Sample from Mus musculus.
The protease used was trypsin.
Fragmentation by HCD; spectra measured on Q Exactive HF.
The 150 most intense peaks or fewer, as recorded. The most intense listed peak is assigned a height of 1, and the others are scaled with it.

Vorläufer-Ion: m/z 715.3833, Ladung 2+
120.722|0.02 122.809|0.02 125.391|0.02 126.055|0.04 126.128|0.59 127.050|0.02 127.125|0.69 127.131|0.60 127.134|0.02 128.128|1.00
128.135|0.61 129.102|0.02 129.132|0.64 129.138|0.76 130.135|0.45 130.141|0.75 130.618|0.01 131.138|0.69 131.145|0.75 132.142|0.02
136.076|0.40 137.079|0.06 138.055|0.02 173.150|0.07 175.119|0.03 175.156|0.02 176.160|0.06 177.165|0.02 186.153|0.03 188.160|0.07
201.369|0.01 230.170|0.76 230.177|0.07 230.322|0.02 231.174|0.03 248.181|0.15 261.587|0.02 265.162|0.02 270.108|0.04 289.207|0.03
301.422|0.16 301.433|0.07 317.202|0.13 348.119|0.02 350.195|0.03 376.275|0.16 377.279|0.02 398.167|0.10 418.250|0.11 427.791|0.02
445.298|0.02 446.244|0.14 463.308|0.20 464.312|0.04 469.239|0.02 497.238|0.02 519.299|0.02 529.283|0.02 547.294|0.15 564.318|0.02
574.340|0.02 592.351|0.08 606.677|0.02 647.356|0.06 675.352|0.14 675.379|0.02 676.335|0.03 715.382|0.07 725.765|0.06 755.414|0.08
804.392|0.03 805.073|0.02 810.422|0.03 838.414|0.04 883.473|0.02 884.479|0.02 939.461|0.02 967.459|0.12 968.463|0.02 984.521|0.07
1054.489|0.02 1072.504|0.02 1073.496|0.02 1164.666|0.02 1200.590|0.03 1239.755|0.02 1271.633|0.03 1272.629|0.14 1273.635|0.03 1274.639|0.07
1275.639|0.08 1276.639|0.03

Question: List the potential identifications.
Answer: (tmt)-SETEQYSK(tmt)
Confidence: 99%

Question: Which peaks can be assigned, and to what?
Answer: y1 376.275, y2 463.308, y5 883.473, y6 984.521, b1 317.202, b2 446.244, b3 547.294, b4 676.335, b5 804.392, b6 967.459, b7 1054.489, y2-H2O 445.298, b3-H2O 529.283, a1 289.207, a2 418.250, a3 519.299, a6 939.461, precursor++ 715.382, imm(Y) 136.076, whole tag 230.170, tag reporter 126.128, tag reporter 127.125, tag reporter 127.131, tag reporter 127.134, tag reporter 128.128, tag reporter 128.135, tag reporter 129.132, tag reporter 129.138, tag reporter 130.135, tag reporter 130.141, tag reporter 131.138, tag reporter 131.145, tag reporter isotope 132.142, imm(Y) isotope 137.079, whole tag isotope 231.174, y1 isotope 377.279, y2 isotope 464.312, b6 isotope 968.463

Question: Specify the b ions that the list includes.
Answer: b1, b2, b3, b4, b5, b6 and b7.

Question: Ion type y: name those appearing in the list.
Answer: y1, y2, y5 and y6.

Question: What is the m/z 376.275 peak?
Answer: m/z 376.275 corresponds to y1, i.e. the last residue (K), charge 1+.

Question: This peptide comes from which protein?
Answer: Centrosomal protein of 95 kDa (Cep95, Q8BVV7), residues 123 to 130.